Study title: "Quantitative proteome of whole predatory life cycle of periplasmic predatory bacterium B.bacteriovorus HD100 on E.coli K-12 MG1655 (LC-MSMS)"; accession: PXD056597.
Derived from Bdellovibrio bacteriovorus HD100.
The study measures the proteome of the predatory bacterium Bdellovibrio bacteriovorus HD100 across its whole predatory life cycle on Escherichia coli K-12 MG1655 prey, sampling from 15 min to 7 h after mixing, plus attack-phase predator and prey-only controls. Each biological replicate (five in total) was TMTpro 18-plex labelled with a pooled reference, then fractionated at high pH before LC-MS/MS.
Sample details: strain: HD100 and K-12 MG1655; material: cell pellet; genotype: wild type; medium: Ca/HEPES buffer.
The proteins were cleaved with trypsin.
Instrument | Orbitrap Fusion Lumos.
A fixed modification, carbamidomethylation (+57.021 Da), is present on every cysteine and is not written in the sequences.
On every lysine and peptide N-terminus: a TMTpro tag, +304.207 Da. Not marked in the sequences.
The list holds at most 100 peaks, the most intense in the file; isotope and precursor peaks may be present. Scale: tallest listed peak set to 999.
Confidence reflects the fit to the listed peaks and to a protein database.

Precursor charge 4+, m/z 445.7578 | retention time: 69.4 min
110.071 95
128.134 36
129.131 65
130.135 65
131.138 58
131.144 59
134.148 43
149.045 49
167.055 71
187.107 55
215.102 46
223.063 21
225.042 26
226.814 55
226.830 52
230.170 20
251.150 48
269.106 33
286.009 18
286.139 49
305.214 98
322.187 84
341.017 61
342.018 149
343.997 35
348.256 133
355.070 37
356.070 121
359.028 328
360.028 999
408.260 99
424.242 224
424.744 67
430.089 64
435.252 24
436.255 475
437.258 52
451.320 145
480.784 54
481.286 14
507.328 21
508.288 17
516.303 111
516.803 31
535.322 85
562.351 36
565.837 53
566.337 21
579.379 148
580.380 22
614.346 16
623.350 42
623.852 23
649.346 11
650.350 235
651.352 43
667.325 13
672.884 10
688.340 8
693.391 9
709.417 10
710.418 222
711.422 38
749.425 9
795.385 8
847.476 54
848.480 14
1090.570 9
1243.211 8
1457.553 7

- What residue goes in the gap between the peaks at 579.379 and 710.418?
  Gap: 131.039 | Match: methionine (M) | Residue mass: 131.040

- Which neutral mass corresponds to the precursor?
  Take the m/z, subtract 1.00728, multiply what remains by 4, and you get 1779.002 Da.

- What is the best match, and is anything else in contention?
  #1 MVDVALHMQK (very high)

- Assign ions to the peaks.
    110.071 imm H
  128.134 reporter
  129.131 reporter
  130.135 reporter
  131.138 reporter
  131.144 reporter
  134.148 reporter
  187.107 int VD-CO
  215.102 int VD
  251.150 int LH
  269.106 int HM
  286.139 int DVA
  305.214 whole tag
  322.187 int ALH
  408.260 a_1
  424.242 y_4++
  424.744 y_4++ isotope
  436.255 b_1
  437.258 b_1 isotope
  451.320 y_1
  480.784 y_5++
  481.286 y_5++ isotope
  507.328 a_2
  516.303 y_6++
  516.803 y_6++ isotope
  535.322 b_2
  562.351 y_2-NH3
  565.837 y_7++
  566.337 y_7++ isotope
  579.379 y_2
  580.380 y_2 isotope
  614.346 y_8-H2O++
  623.350 y_8++
  623.852 y_8++ isotope
  650.350 b_3
  651.352 b_3 isotope
  672.884 y_9++
  693.391 y_3-NH3
  710.418 y_3
  711.422 y_3 isotope
  749.425 b_4
  847.476 y_4
  848.480 y_4 isotope

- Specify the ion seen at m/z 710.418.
  m/z 710.418: y_3, the last 3 residues (MQK), charge 1+.